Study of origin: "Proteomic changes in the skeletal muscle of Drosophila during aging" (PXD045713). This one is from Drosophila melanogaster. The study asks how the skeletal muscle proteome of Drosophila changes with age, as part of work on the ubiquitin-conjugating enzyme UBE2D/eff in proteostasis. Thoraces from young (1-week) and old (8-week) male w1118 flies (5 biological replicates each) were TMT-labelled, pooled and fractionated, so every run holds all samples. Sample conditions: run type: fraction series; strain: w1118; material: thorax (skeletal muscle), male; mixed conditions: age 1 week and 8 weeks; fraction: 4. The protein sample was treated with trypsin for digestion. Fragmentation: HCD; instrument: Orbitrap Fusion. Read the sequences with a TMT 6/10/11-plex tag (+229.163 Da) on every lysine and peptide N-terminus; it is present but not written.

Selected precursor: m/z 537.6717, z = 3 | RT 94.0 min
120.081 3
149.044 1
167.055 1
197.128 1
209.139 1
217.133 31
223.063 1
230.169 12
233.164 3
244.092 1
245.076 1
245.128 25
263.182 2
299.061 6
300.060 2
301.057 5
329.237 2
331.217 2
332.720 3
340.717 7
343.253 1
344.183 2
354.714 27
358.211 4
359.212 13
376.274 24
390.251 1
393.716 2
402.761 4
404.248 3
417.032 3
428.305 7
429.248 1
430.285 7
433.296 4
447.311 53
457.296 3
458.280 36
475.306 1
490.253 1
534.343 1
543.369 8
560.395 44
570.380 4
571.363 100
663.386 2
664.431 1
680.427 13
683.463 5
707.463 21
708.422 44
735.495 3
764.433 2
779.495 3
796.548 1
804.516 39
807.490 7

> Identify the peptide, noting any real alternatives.
EVIHVPFIAK
Reliability: 0.99

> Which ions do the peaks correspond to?
120.081 Imm-F; 197.128 int. VP; 217.133 int. PF-CO; 230.169 intact tag; 245.128 int. PF; 331.217 a1; 354.714 b4++; 358.211 int. PFI; 359.212 b1; 376.274 y1; 402.761 y5++; 404.248 b5++; 429.248 int. PFIA; 430.285 a2; 447.311 y2; 458.280 b2; 543.369 a3; 560.395 y3; 571.363 b3; 680.427 a4; 707.463 y4; 708.422 b4; 779.495 a5; 804.516 y5; 807.490 b5

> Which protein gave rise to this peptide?
Ankyrin 2, isoform U (Ank2, M9MRX4), residues 1249 to 1258.

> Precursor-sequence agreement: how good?
Taking 537.6727 as the calculated m/z, the error equals -1.8 ppm.

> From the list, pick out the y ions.
y1, y2, y3, y4 and y5.